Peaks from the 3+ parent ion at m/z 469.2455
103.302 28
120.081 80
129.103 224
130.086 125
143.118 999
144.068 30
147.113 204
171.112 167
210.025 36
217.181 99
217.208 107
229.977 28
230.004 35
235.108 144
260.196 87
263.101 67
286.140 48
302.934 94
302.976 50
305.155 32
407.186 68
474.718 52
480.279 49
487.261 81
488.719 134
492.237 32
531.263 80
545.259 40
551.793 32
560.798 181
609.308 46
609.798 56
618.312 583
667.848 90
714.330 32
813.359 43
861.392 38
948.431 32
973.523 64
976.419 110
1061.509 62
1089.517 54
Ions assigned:
ion	m/z
F immonium	120.081
y1-18	129.103
y1-17	130.086
a2	143.118
y1	147.113
b2	171.112
internal DF-28	235.108
y2	260.196
internal DF	263.101
b3	286.140
y4	480.279
y8^2	487.261
b9^2	492.237
y9-18^2	551.793
y9^2	560.798
y10-18^2	609.308
y10-17^2	609.798
y10^2	618.312
y11^2	667.848
y8	973.523
Peptide call: AVDFAERHGYIK
Reliability: secure, 99%
Alternative assignments: none close
Calculated monoisotopic mass: 1404.7150 Da | Error: -0.2 ppm | Backbone bonds with an ion: 8 of 11 | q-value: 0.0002 | From protein: Large ribosomal subunit protein uL2 (RPL8, P62917) | Taxon: Homo sapiens | Observed mass: 1404.715 Da

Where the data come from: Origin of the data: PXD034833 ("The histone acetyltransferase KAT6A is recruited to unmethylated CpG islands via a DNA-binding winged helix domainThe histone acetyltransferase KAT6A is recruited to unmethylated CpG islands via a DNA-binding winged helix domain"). Material from Homo sapiens was analysed. Digestion: trypsin. Spectra from Q Exactive HF, fragmentation method HCD.